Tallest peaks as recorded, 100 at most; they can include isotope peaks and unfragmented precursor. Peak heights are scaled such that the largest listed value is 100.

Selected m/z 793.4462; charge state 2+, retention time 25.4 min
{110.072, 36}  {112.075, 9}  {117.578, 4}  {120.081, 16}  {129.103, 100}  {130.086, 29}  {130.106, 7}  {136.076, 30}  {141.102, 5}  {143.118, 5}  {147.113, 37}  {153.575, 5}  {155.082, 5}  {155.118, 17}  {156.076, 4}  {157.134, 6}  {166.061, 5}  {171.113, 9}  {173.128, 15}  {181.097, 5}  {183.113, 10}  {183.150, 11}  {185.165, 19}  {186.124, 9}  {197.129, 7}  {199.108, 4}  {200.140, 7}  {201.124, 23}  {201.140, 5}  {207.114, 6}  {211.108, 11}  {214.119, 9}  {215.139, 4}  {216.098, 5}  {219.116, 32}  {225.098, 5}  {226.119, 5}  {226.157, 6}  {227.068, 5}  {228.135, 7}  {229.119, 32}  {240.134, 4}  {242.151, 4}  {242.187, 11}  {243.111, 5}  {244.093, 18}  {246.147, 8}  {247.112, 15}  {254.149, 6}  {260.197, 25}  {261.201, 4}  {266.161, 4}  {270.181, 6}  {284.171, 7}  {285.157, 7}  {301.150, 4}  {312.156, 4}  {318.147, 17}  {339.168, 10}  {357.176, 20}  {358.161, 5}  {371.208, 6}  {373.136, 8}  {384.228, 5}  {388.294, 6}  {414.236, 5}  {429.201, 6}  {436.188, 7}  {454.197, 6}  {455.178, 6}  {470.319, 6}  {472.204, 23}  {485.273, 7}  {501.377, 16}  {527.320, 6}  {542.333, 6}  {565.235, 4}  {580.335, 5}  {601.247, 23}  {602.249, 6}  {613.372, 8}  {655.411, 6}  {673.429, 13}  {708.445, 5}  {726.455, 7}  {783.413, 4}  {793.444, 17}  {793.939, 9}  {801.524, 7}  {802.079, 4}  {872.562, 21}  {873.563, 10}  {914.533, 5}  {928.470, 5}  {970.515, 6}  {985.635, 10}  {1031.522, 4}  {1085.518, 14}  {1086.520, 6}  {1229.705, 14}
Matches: {"[Formyl]-SLQDEIAKGDIKLK": 0.85}
Modifications: formylation on the N-terminus | Molecular formula: C69H120N18O24 | Calculated mass: 1584.8723 Da | Mass error: +3.5 ppm | Intensity explained: 50% | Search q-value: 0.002 | Order taken from the database: S1-L2, G9-D10
Identified fragments:
  147.113 y1
  260.197 y2
  388.294 y3
  501.377 y4
  673.429 y6
  801.524 y7
  872.562 y8
  985.635 y9
  1229.705 y11
  229.119 b2
  357.176 b3
  472.204 b4
  601.247 b5
  1085.518 b10
  129.103 y1-H2O
  130.086 y1-NH3
  242.187 y2-H2O
  655.411 y6-H2O
  211.108 b2-H2O
  339.168 b3-H2O
  454.197 b4-H2O
  455.178 b4-NH3
  201.124 a2
  793.444 prec^2
  301.150 int(KGD)
  358.161 int(DEI)
  373.136 int(QDE)
  414.236 int(KGDI)
  429.201 int(DEIA)
  130.106 y1-H2O 13C
  261.201 y2 13C
  602.249 b5 13C
  793.939 prec^2 13C
  873.563 y8 13C
  1086.520 b10 13C

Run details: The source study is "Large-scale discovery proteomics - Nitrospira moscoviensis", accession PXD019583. The sample was sourced from Nitrospira moscoviensis. Experimental condition: strain: M-1; genome: NZ_CP011801.1; material: cells; medium: NOB mineral salts medium with nitrite; setting: membrane bioreactor, steady state; extract: membrane protein fraction (DDM solubilised). The proteins were cleaved with trypsin. The experiment used Q Exactive as its mass spectrometer.